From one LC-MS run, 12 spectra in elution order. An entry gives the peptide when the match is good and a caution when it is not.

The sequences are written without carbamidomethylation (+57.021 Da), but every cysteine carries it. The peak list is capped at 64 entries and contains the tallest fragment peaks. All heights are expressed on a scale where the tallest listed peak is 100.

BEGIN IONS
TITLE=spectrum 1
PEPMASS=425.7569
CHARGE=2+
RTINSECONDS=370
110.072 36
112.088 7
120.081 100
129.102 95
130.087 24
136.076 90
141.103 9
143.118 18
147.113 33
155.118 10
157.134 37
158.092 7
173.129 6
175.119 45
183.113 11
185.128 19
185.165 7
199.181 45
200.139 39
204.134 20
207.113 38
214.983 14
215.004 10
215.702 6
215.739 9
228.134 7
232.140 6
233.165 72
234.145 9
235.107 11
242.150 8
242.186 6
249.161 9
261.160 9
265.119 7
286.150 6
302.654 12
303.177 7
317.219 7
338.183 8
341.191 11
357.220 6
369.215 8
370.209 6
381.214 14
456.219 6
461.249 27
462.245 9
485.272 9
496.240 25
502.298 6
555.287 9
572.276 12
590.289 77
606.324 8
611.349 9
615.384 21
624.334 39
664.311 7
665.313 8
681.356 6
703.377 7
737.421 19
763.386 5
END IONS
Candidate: LLKDFSK, 0.98
Monoisotopic mass: 849.4960 Da
Intensity explained: 33%
Cleavages seen: 6 of 6
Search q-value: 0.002
Organism: Brachypodium distachyon
Observed mass: 849.499 Da
Fragment annotation: 120.081 is immonium F, 129.102 is y1-H2O, 130.087 is y1-NH3, 147.113 is y1, 199.181 is a2, 234.145 is y2, 369.215 is y6²⁺, 381.214 is y3, 496.240 is y4, 606.324 is y5-H2O, 624.334 is y5, 737.421 is y6

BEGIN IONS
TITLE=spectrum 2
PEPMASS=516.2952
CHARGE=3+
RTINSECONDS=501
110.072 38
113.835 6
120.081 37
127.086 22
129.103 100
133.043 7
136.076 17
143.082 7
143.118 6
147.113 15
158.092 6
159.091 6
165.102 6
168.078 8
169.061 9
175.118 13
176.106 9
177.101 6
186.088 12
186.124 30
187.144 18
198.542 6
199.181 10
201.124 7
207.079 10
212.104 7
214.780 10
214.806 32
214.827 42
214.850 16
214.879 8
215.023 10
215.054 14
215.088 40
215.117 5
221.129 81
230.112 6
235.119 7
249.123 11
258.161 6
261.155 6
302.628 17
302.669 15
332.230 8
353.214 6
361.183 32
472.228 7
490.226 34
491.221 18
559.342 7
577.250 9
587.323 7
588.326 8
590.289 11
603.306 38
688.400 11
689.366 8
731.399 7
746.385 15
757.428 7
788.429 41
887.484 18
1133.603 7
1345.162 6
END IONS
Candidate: KWVSSTGIENIGKK, 0.75 / something unlisted, 0.25
Observed mass: 1545.864 Da
Fragment annotation: 129.103 is y1-H2O, 147.113 is y1, 158.092 is b2²⁺, 159.091 is immonium W, 332.230 is y3, 588.326 is b5, 688.400 is y6, 689.366 is b6, 746.385 is b7, 1133.603 is y11

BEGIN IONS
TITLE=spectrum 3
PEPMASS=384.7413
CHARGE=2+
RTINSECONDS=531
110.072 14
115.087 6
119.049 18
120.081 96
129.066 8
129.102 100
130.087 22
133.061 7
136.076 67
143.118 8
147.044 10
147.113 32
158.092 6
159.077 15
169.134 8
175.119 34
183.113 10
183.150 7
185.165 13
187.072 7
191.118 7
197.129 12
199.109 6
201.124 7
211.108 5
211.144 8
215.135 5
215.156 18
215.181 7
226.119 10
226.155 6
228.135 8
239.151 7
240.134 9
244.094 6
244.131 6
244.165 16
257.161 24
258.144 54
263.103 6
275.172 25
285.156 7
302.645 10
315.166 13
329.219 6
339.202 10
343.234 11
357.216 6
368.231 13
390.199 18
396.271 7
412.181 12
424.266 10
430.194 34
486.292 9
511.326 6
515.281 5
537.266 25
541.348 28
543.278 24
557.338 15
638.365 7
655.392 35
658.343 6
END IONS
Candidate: INGVPIR, 0.40 / something unlisted, 0.60
Observed mass: 767.468 Da
Fragment annotation: 158.092 is y1-NH3, 175.119 is y1, 211.108 is b2-NH3, 228.135 is b2, 257.161 is a3, 285.156 is b3, 368.231 is y3-NH3, 541.348 is y5, 638.365 is y6-NH3, 655.392 is y6

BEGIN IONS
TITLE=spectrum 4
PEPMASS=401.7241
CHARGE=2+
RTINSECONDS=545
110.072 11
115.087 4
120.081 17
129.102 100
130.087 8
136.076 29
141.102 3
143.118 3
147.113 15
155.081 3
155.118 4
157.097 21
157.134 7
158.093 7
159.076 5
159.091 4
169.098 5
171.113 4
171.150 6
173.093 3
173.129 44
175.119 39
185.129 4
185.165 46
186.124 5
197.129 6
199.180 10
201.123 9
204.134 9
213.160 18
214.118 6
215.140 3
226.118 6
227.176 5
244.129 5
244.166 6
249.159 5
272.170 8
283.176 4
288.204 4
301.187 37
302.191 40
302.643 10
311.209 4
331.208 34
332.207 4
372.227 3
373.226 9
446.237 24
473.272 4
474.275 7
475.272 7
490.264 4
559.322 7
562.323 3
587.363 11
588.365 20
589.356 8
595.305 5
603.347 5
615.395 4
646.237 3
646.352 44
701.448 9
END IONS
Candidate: GVSIDGVR, 0.75 / something unlisted, 0.25
Observed mass: 801.434 Da
Fragment annotation: 129.102 is a2, 157.097 is b2, 158.093 is y1-NH3, 175.119 is y1, 226.118 is b3-H2O, 244.129 is b3, 331.208 is y3, 446.237 is y4, 559.322 is y5, 646.352 is y6

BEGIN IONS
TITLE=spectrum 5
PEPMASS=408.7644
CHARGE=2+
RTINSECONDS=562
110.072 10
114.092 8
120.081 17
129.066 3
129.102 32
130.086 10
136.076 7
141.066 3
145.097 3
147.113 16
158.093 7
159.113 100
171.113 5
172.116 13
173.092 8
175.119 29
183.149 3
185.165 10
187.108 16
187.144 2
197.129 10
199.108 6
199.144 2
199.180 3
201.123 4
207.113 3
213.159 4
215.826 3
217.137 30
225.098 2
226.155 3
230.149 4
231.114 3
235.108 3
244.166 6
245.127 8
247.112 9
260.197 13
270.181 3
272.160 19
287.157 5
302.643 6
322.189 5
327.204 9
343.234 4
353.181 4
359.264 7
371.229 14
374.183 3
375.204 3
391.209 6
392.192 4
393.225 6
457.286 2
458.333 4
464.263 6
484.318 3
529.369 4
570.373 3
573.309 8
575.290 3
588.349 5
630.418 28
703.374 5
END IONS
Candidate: SVTAVVIK, 0.95
Monoisotopic mass: 815.5117 Da
Intensity explained: 45%
Cleavages seen: 6 of 7
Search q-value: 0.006
Organism: Brachypodium distachyon
Observed mass: 815.514 Da
Fragment annotation: 129.102 is y1-H2O, 130.086 is y1-NH3, 147.113 is y1, 159.113 is a2, 187.108 is b2, 260.197 is y2, 270.181 is internal-AVV, 272.160 is internal-VTA, 359.264 is y3, 371.229 is internal-VTAV, 458.333 is y4, 529.369 is y5, 630.418 is y6

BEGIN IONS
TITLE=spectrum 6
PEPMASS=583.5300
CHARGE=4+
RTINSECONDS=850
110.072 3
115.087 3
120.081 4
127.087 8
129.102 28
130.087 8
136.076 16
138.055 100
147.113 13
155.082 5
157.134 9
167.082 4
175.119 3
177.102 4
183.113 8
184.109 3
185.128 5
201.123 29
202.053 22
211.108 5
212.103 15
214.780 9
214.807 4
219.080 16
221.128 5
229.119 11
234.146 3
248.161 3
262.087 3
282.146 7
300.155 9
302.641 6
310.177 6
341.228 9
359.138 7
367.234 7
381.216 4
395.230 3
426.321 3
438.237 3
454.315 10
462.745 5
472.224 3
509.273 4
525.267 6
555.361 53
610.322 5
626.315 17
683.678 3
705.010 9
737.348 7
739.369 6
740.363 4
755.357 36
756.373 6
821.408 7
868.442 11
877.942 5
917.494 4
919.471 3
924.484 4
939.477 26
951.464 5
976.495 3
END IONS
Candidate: AM[+15.9949]PNM[+15.9949]LMFRPADGKETAGAYK, 0.95
Monoisotopic mass: 2330.0857 Da
Intensity explained: 25%
Cleavages seen: 12 of 20
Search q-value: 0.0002
Organism: Brachypodium distachyon
Observed mass: 2330.091 Da
Fragment annotation: 120.081 is immonium F, 129.102 is y1-H2O, 130.087 is y1-NH3, 136.076 is immonium Y, 147.113 is y1, 155.082 is b2-CH4SO, 211.108 is y4-NH3²⁺, 219.080 is b2, 310.177 is y2, 381.216 is y3, 438.237 is y4, 462.745 is y9²⁺, 509.273 is y5, 610.322 is y6, 705.010 is y19³⁺, 739.369 is y7, 821.408 is y15²⁺, 877.942 is y16²⁺, 919.471 is y17-CH4SO²⁺, 924.484 is y9, 951.464 is y17²⁺

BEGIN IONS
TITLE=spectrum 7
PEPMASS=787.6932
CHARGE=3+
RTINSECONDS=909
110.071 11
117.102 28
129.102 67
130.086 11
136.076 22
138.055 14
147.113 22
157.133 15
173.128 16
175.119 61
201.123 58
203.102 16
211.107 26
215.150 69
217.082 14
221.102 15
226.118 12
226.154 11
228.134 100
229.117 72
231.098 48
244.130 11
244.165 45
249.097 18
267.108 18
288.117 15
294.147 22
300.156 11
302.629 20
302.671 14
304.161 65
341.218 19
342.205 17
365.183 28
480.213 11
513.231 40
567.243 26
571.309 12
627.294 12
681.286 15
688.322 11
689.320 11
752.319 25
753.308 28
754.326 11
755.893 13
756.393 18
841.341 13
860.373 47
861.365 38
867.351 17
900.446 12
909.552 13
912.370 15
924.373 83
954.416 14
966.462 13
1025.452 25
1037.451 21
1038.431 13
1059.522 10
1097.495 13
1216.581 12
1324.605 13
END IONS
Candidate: no reliable match
Observed mass: 2360.058 Da

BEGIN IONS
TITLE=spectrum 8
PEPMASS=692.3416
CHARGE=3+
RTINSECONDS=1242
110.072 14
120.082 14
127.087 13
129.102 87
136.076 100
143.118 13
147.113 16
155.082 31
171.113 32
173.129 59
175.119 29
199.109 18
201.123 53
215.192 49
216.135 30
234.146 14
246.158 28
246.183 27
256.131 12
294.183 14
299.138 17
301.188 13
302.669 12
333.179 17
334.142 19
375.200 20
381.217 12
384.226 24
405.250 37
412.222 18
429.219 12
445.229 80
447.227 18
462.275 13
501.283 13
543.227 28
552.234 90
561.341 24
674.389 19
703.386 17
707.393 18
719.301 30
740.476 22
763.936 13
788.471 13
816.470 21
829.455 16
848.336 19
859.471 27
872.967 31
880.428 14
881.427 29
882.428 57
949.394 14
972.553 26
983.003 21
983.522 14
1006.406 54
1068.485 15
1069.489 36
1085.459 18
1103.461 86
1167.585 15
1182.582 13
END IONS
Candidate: none found
Observed mass: 2074.003 Da

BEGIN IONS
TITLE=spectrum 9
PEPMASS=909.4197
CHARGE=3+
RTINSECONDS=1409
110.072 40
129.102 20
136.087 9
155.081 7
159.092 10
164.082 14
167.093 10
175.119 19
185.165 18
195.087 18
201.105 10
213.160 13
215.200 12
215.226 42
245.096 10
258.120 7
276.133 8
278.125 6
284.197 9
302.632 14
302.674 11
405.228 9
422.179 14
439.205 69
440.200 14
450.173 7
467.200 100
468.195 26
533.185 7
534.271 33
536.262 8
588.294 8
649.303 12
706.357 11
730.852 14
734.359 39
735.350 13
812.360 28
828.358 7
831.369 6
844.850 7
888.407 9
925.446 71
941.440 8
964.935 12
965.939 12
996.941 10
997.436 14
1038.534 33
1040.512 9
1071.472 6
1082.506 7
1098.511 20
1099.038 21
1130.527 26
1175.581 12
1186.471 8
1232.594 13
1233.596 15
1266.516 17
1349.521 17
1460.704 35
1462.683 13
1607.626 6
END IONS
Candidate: ANSGHPGLPM[+15.9949]GCAPMGHILYDEVMR, 0.99
Monoisotopic mass: 2725.2233 Da
Intensity explained: 62%
Cleavages seen: 12 of 24
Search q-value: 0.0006
Organism: Brachypodium distachyon
Observed mass: 2725.237 Da
Fragment annotation: 110.072 is immonium H, 155.081 is internal-PG, 167.093 is internal-GH-CO, 175.119 is y1, 195.087 is internal-GH, 245.096 is internal-PM[+15.9949], 302.632 is b7-NH3²⁺, 405.228 is y3, 439.205 is a5, 450.173 is b5-NH3, 467.200 is b5, 533.185 is internal-PM[+15.9949]GCA, 534.271 is y4, 536.262 is internal-PMGHI, 588.294 is y9²⁺, 649.303 is y5, 730.852 is y12²⁺, 734.359 is b8, 812.360 is y6, 844.850 is b17²⁺, 925.446 is y7, 996.941 is y17²⁺, 997.436 is y17²⁺ iso1, 1038.534 is y8, 1130.527 is y20²⁺, 1175.581 is y9, 1232.594 is y10, 1233.596 is y10 iso1, 1266.516 is b13, 1460.704 is y12

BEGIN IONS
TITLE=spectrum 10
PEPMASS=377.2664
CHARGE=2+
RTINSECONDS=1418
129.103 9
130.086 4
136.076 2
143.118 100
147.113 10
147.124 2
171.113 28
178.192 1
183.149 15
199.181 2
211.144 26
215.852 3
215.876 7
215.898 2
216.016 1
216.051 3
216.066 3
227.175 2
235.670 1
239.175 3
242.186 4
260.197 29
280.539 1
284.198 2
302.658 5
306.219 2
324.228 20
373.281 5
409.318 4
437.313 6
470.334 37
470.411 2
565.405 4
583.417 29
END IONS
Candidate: GILPILK, 0.80 / something unlisted, 0.20
Observed mass: 752.518 Da
Fragment annotation: 129.103 is y1-H2O, 130.086 is y1-NH3, 143.118 is a2, 147.113 is y1, 171.113 is b2, 183.149 is internal-LP-CO, 199.181 is internal-IL-CO, 211.144 is internal-LP, 227.175 is internal-IL, 235.670 is y4²⁺, 242.186 is y2-H2O, 260.197 is y2, 284.198 is b3, 324.228 is internal-ILP, 373.281 is y3, 437.313 is internal-ILPI, 470.334 is y4, 583.417 is y5

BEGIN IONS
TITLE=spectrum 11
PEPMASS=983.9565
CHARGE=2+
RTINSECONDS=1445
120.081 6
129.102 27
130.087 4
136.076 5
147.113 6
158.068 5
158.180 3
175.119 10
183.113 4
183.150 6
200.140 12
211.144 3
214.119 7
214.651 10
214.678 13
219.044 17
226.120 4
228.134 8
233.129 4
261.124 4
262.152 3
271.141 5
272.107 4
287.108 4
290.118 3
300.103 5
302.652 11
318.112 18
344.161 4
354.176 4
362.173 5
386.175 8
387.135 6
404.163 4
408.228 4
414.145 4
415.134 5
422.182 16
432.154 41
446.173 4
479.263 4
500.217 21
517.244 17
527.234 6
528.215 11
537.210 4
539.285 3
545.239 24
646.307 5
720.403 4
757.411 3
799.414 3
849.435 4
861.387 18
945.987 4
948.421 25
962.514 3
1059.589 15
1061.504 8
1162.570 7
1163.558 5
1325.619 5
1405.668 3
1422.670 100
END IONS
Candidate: no reliable match
Observed mass: 1965.898 Da

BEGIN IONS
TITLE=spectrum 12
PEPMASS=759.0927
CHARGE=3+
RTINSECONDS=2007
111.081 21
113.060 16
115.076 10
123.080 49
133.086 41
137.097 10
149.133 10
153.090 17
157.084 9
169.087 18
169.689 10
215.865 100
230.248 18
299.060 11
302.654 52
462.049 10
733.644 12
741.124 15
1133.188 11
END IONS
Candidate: no peptide assigned
Observed mass: 2274.256 Da

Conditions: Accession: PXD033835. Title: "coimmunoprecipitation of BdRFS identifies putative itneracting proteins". Sample from Brachypodium distachyon. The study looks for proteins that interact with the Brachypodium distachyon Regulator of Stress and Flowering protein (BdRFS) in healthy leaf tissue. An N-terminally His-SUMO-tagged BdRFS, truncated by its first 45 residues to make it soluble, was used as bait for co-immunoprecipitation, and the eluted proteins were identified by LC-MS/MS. Experimental condition: material: leaf; health: healthy; extract: co-immunoprecipitation eluate, in-gel trypsin digest. The proteins underwent trypsin digestion. Mass spectrometer Q Exactive HF, fragmentation HCD.